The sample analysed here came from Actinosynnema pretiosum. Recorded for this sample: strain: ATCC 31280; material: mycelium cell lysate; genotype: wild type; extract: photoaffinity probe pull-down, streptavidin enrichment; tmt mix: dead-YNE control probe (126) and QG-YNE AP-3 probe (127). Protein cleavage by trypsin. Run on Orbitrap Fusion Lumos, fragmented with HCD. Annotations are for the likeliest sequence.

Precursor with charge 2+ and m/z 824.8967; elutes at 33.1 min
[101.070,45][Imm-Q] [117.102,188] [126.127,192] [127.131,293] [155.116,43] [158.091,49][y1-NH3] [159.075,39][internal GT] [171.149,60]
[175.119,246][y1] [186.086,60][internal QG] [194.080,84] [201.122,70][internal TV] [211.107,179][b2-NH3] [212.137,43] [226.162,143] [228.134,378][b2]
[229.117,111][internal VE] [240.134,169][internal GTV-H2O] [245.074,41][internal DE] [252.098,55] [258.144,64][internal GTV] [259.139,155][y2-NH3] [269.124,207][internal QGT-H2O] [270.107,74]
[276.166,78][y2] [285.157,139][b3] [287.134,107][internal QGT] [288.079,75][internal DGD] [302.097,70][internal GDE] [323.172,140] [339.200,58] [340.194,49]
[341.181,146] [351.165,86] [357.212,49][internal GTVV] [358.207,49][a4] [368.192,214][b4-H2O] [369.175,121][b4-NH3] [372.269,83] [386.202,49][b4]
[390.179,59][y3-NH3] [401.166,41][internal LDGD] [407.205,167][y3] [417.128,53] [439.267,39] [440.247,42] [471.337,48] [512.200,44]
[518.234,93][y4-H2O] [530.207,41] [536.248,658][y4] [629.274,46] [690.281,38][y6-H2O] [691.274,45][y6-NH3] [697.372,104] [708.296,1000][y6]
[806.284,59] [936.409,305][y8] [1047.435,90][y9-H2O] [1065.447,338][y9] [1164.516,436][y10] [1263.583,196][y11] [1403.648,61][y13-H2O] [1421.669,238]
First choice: VQGTVVELDGDEMTR 0.99
PTMs: none; Calculated mass: 1647.7774 Da; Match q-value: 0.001; Protein: Isocitrate dehydrogenase [NADP] (KCV87_23585, A0AA45L3U5); Species: Actinosynnema pretiosum; Observed mass: 1647.779 Da; Residues the ladder does not order: V1-Q2, L8-D9, G10-D11